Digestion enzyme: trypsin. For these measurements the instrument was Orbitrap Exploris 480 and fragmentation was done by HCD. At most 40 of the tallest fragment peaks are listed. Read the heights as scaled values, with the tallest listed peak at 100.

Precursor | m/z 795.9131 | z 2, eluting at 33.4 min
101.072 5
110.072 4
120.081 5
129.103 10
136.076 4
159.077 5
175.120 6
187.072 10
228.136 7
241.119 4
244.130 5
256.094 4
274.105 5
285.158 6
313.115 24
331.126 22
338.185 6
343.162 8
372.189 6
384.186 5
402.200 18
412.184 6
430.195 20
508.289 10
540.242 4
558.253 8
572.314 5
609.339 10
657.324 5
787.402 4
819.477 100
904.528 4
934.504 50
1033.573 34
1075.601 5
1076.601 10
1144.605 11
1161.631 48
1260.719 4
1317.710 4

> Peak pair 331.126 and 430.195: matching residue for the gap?
Gap 99.069: valine (V), residue mass 99.068.

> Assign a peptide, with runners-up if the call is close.
DASGVQVDPLTGLYR
P(correct): 0.99

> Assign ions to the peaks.
Imm-Q (101.07); Imm-Y (136.08); a_2 (159.08); y_1 (175.12); b_2 (187.07); VQ internal (228.14); SGV internal (244.13); b_3-H2O (256.09); b_3 (274.11); GVQ internal (285.16); b_4-H2O (313.12); b_4 (331.13); y_2 (338.19); QVD internal (343.16); SGVQ internal (372.19); a_5 (402.20); b_5-H2O (412.18); b_5 (430.20); y_4 (508.29); b_6-H2O (540.24); b_6 (558.25); y_10-H2O^2 (572.31); y_5 (609.34); b_7 (657.32); parent-NH3^2 (787.40); y_7 (819.48); y_8 (934.50); y_9 (1033.57); y_10-NH3 (1144.61); y_10 (1161.63)